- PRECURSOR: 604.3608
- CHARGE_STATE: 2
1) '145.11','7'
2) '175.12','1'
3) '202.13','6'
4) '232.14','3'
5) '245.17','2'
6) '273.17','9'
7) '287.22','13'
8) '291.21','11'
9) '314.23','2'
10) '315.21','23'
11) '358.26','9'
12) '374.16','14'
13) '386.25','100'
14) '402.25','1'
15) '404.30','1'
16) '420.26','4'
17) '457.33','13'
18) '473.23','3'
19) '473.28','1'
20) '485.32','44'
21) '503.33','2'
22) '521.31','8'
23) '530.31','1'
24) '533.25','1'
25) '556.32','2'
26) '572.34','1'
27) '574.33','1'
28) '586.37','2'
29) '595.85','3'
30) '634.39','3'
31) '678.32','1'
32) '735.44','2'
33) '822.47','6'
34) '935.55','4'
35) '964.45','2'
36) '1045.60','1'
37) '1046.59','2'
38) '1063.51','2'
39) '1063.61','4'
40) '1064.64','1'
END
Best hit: [+144.1021]-QISTITEK[+144.1021] (secure)
Modified residues: an iTRAQ 4-plex tag on the N-terminus and an iTRAQ 4-plex tag on K8
Formula: C47[13C]6H94N12[15N]2O17
Calculated mass: 1206.7063 Da
Error: +0.6 ppm
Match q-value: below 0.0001
Protein: Testis-expressed protein 44 (Tex44, Q9DA60)
Position in protein: 99-106
Residues the ladder does not order: none
Explained peaks:
* 291.21 = y(1)
* 420.26 = y(2)
* 521.31 = y(3)
* 634.39 = y(4)
* 735.44 = y(5)
* 822.47 = y(6)
* 935.55 = y(7)
* 273.17 = b(1)
* 386.25 = b(2)
* 473.28 = b(3)
* 574.33 = b(4)
* 402.25 = y(2)-H2O
* 556.32 = b(4)-H2O
* 245.17 = a(1)
* 358.26 = a(2)
* 595.85 = precursor-NH3(2+)
* 145.11 = cleaved tag

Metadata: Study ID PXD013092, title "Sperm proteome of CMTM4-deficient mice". The sample material stems from Mus musculus. Cleaved with trypsin. The peptides were measured on Q Exactive.